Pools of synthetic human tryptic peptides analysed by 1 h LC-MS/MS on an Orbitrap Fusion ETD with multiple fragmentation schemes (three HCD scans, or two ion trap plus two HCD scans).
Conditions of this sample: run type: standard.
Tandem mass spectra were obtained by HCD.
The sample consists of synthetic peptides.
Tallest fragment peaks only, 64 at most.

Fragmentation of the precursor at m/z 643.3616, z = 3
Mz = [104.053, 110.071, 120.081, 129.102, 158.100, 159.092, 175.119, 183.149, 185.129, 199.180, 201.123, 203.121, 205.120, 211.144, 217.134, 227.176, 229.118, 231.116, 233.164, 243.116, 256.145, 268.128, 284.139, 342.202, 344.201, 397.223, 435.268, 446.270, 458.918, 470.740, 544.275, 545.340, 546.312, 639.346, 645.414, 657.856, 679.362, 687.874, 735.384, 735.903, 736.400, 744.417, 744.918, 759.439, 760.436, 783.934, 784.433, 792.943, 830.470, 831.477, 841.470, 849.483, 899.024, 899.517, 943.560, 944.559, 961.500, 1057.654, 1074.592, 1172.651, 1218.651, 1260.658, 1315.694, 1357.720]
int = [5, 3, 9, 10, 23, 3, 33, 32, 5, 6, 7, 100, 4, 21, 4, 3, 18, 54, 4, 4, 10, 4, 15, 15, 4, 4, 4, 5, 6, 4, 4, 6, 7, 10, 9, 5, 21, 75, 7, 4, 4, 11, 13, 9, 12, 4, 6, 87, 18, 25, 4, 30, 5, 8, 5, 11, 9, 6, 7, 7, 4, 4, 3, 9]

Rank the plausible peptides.
MVLPLPWLSRYHFLR, probability 99%

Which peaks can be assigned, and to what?
104.053,immonium M
110.071,immonium H
120.081,immonium F
159.092,immonium W
175.119,y1
183.149,int. LP-CO
201.123,int. LS
203.121,a2
211.144,int. LP
231.116,b2
256.145,int. PW-CO
284.139,int. PW
344.201,b3
397.223,int. LPW
435.268,y3
546.312,y8(2+)
639.346,y9(2+)
679.362,y10-NH3(2+)
687.874,y10(2+)
735.384,y5
735.903,y11-NH3(2+)
736.400,y11-NH3(2+) M+1
744.417,y11(2+)
744.918,y11(2+) M+1
783.934,y12-H2O(2+)
784.433,y12-NH3(2+)
792.943,y12(2+)
849.483,y13(2+)
899.024,y14(2+)
961.500,y7-NH3
1074.592,y8-NH3
1260.658,y9-NH3
1357.720,y10-NH3

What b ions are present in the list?
b2 and b3.

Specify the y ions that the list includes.
y1, y3, y5, y8, y9, y10, y11, y12, y13 and y14.

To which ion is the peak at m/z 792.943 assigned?
At m/z 792.943 the ion is y12(2+), which denotes the last 12 residues (PLPWLSRYHFLR), charge 2+.

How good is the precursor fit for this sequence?
By calculation the m/z is 643.3624, which means an error of -1.3 ppm.